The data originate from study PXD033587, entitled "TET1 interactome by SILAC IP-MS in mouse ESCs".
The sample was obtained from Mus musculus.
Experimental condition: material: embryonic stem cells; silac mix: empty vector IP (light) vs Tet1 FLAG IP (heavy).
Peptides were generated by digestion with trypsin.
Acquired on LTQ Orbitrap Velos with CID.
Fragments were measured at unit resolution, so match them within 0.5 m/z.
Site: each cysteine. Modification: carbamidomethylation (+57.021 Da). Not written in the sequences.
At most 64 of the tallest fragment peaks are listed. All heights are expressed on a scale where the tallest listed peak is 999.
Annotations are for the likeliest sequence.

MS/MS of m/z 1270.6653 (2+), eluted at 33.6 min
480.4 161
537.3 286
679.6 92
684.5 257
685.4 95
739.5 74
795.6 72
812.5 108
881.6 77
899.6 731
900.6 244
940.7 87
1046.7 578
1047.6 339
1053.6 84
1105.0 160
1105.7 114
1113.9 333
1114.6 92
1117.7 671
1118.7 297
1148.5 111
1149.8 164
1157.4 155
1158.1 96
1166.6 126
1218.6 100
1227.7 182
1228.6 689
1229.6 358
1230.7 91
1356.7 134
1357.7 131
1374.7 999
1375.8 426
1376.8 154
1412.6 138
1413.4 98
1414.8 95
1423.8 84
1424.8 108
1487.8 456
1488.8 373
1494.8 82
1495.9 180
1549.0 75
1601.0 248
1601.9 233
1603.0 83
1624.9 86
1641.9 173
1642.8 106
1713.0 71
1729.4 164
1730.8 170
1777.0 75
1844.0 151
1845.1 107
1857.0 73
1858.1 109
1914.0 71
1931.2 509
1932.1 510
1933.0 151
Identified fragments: y4 at 480.4, y5 +G at 537.3, y6 +F at 684.5, y7 +Q at 812.5, y8 +S at 899.6, y9 +F at 1046.7, y10 +A at 1117.7, y12 +EQ at 1374.7, y13 +L at 1487.8, y14 +L at 1601.0, y16 +NE at 1844.0, y17 +S at 1931.2, y20(2+) +PVV at 1113.9, y21(2+) +S at 1157.4, b9 at 940.7, b10 +L at 1053.6, b11 +L at 1166.6, b13 +EQ at 1423.8, b14 +A at 1494.8, b15 +F at 1641.9, b17 +SQ at 1857.0, y7-NH3 at 795.6, y8-H2O at 881.6, y11-H2O at 1227.7, y15-NH3 at 1713.0, y17-NH3 at 1914.0, b11-NH3 at 1149.8, b15-NH3 at 1624.9, y6 M+1 at 685.4, y8 M+1 at 900.6, y9 M+1 at 1047.6, y10 M+1 at 1118.7, y12 M+1 at 1375.8, y13 M+1 at 1488.8, y14 M+1 at 1601.9, b15 M+1 at 1642.8, y16 M+1 at 1845.1, y17 M+1 at 1932.1
Top candidate: NLSPVVSNELLEQAFSQFGPVEK[Label:13C(6)15N(2)], high, 99%
Mods: a heavy SILAC label on K23
Monoisotopic mass: 2539.3050 Da
Precursor error: +4.4 ppm
Bond coverage: 14 of 22
Organism: Mus musculus